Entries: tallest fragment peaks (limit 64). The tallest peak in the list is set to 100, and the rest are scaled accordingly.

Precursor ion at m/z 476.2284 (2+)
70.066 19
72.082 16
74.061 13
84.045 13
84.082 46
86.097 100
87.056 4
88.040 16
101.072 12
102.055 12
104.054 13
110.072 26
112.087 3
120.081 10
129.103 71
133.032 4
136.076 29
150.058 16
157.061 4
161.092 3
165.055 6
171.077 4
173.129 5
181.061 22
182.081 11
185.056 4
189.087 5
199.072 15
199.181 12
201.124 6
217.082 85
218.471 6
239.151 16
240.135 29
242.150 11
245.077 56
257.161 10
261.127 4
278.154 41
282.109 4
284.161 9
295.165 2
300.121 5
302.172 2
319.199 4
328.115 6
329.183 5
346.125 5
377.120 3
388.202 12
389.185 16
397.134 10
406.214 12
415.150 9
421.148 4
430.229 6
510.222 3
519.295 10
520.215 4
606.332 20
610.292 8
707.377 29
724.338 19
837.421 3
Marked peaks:
| m/z | ion |
|---|---|
| 150.058 | y1 |
| 278.154 | y2 |
| 406.214 | y3 |
| 519.295 | y4 |
| 606.332 | y5 |
| 707.377 | y6 |
| 245.077 | b2 |
| 346.125 | b3 |
| 261.127 | y2-NH3 |
| 388.202 | y3-H2O |
| 389.185 | y3-NH3 |
| 328.115 | b3-H2O |
| 415.150 | b4-H2O |
| 88.040 | a1 |
| 217.082 | a2 |
| 161.092 | int. TS-CO |
| 171.077 | int. TS-H2O |
| 173.129 | int. SI-CO |
| 189.087 | int. TS |
| 201.124 | int. SI |
| 242.150 | int. IQ |
| 257.161 | int. QK |
| 284.161 | int. TSI-H2O |
| 302.172 | int. TSI |
| 329.183 | int. SIQ |
| 430.229 | int. TSIQ |
| 74.061 | imm T |
| 84.045 | imm E-H2O |
| 84.082 | imm K-NH3 |
| 86.097 | imm L/I |
| 101.072 | imm Q |
| 102.055 | imm E |
| 104.054 | imm M |
Ranking:
1. DETSIQKM - near certain, 99%
Mods: none
Monoisotopic mass: 950.4379 Da
Mass error: +4.6 ppm
Share of listed intensity explained: 62%
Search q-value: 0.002
Protein's organism: Homo sapiens
Observed mass: 950.442 Da
Order taken from the database: D1-E2

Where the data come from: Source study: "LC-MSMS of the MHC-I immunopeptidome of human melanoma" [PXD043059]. The material is from Homo sapiens. Experimental condition: extract: MHC class I immunoprecipitated peptides. No protease was added before measurement. The data come from orbitrap.